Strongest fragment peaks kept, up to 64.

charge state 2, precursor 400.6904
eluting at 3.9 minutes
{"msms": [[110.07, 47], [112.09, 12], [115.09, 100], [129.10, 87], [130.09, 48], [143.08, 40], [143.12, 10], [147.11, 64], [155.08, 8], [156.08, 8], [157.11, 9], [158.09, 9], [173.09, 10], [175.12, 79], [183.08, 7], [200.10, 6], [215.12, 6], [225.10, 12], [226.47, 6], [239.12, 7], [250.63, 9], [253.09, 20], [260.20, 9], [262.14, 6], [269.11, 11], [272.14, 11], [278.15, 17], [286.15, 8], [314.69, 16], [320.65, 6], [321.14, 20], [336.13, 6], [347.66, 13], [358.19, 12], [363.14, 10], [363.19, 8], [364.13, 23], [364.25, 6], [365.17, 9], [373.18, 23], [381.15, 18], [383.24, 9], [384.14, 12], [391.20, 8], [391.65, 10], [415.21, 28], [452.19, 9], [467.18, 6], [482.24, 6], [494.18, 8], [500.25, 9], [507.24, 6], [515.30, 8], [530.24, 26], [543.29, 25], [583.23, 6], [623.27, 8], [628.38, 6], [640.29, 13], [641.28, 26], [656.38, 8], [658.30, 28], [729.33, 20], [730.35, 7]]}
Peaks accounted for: 147.11 [y1+ +K] | 278.15 [y2+ +M] | 415.21 [y3+ +H] | 530.24 [y4+ +D] | 658.30 [y5+ +Q] | 729.33 [y6+ +A] | 365.17 [y6++] | 143.08 [b2+ +AA] | 129.10 [y1-H2O+] | 130.09 [y1-NH3+] | 640.29 [y5-H2O+] | 320.65 [y5-H2O++] | 321.14 [y5-NH3++] | 115.09 [a2+] | 200.10 [AQ internal] | 225.10 [DH-CO internal] | 253.09 [DH internal] | 269.11 [HM internal] | 381.15 [QDH internal] | 452.19 [AQDH internal] | 110.07 [immonium H]
Best hit: AAQDHMK, 0.99
Mods: none; Molecular formula: C32H53N11O11S; Mass error: +2.0 ppm; Cleavages seen: 6 of 6; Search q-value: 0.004; Observed mass: 799.366 Da; Stretches of unproven order: none

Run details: Enzyme used for proteolysis: trypsin. The fragmentation method was HCD.